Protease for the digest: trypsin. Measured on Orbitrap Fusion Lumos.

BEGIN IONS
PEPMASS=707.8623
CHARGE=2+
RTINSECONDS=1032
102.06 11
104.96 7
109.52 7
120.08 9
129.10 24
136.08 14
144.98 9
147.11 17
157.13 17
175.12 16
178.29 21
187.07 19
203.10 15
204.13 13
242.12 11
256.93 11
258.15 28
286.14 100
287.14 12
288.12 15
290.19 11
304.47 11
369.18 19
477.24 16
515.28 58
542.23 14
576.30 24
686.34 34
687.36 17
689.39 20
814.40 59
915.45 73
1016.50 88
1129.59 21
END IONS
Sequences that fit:
1. ADVLTTGAGNPVGDK 0.99
Modifications: none; Mass error: +0.1 ppm; Share of listed intensity explained: 66%; Cleavages seen: 8 of 14; Neutral mass: 1413.710 Da
Peak identities: 129.10 [y1-H2O], 147.11 [y1], 187.07 [b2], 203.10 [int TT], 258.15 [a3], 286.14 [b3], 369.18 [int PVGD], 515.28 [y5], 686.34 [y7], 814.40 [y9], 915.45 [y10], 1016.50 [y11], 1129.59 [y12]